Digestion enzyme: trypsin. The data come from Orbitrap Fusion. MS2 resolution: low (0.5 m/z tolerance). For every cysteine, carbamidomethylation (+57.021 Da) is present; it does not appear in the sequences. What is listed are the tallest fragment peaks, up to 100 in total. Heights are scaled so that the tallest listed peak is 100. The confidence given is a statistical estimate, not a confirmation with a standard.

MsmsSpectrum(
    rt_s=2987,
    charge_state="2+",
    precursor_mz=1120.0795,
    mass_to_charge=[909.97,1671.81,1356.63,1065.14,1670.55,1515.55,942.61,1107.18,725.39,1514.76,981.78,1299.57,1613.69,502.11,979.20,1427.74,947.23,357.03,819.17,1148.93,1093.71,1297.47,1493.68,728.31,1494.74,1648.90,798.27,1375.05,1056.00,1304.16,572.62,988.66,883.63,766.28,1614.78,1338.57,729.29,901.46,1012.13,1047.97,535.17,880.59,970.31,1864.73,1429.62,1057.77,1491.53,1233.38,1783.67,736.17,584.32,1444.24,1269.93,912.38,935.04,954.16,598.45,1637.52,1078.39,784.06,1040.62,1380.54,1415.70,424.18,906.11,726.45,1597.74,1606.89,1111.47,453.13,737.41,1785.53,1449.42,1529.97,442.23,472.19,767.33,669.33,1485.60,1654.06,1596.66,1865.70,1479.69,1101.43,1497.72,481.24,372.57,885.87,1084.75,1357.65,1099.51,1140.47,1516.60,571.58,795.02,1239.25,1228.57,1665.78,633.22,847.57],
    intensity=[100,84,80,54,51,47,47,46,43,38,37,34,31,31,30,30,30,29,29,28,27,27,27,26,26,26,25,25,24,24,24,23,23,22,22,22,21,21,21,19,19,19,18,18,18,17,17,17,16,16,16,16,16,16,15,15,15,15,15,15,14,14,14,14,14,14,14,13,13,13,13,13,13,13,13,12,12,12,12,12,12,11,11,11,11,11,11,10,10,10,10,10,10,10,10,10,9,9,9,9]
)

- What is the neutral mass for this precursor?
  Neutral mass: 2238.144 Da; formula: (m/z − 1.00728) × 2.

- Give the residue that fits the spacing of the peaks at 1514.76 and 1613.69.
  Here the gap is 98.93, a match for valine (V) with its residue mass of 99.07.

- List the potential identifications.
  AADVVLGVSAGSIEELHDTVEK
Conf.: almost certain, 99%

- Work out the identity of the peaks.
  728.31 -> y6; 970.31 -> y8; 1099.51 -> y9; 1299.57 -> y11; 1356.63 -> y12; 1427.74 -> y13; 1514.76 -> y14; 1613.69 -> y15; 1670.55 -> y16; 1783.67 -> y17; 1084.75 -> y21(2+); 357.03 -> b4; 725.39 -> b8; 1140.47 -> b13; 1648.90 -> b17; 1338.57 -> y12-18; 1493.68 -> b16-18; 883.63 -> b10 or y17-18(2+); 726.45 -> b8+i; 1357.65 -> y12+i; 1494.74 -> b16-18+i; 1614.78 -> y15+i

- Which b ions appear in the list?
  b4, b8, b13 and b17.